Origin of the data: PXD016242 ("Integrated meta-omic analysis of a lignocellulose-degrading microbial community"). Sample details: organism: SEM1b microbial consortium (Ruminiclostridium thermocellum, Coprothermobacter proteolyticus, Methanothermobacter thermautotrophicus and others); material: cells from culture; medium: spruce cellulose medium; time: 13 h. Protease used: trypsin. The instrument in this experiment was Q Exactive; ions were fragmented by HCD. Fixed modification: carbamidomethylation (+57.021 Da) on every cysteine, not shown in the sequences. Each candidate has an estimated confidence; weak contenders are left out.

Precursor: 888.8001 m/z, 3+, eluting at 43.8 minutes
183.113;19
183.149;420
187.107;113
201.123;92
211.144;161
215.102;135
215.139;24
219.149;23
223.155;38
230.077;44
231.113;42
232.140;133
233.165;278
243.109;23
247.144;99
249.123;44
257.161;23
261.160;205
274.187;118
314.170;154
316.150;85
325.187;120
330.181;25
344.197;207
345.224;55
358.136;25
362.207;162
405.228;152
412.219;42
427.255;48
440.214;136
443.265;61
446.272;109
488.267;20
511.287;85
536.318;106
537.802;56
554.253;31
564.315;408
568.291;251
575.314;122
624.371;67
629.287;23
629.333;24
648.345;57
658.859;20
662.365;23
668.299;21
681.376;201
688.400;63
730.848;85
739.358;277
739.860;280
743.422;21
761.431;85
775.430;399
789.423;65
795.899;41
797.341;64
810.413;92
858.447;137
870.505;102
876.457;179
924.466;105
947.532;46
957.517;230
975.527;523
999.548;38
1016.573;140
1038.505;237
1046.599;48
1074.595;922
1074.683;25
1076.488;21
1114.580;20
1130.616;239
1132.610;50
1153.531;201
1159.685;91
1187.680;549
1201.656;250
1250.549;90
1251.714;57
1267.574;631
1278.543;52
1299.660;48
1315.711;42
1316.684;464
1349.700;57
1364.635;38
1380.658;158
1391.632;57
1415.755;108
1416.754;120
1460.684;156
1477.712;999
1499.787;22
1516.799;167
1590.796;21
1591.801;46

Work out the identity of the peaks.
* 274.187 = y2 +VR
* 405.228 = y3 +M
* 568.291 = y4 +Y
* 681.376 = y5 +I
* 810.413 = y6 +E
* 924.466 = y7 +N
* 1038.505 = y8 +N
* 1153.531 = y9 +D
* 1267.574 = y10 +N
* 1380.658 = y11 +I
* 1477.712 = y12 +P
* 739.358 = y12++
* 1590.796 = y13 +I
* 795.899 = y13++
* 215.102 = b2 +DV
* 314.170 = b3 +V
* 427.255 = b4 +L
* 564.315 = b5 +H
* 789.423 = b8 +PGA
* 876.457 = b9 +S
* 975.527 = b10 +V
* 488.267 = b10++
* 1074.595 = b11 +V
* 537.802 = b11++
* 1187.680 = b12 +I
* 257.161 = y2-NH3
* 1250.549 = y10-NH3
* 1460.684 = y12-NH3
* 730.848 = y12-NH3++
* 858.447 = b9-H2O
* 957.517 = b10-H2O
* 187.107 = a2
* 536.318 = a5
* 761.431 = a8
* 947.532 = a10
* 1046.599 = a11
* 1159.685 = a12
* 183.149 = int(IP-CO)
* 211.144 = int(IP)
* 230.077 = int(ND)
* 325.187 = int(PIN)
* 358.136 = int(NNE)
* 412.219 = int(PGASV)
* 440.214 = int(PIND)
* 511.287 = int(PGASVV)
* 554.253 = int(PINDN)
* 668.299 = int(PINDNN)
* 739.860 = y12++ isotope

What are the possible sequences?
DVVLHPGASVVIPINDNNEIYMVR
Posterior probability: 99%

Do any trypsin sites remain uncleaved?
Missed cleavages: none.

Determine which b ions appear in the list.
b2, b3, b4, b5, b8, b9, b10, b11 and b12.

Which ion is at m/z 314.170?
The peak at m/z 314.170 is the ion b3, which here means the first 3 residues (DVV), charge 1+.

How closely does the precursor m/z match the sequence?
The error is +1.6 ppm, given a calculated m/z of 888.7987.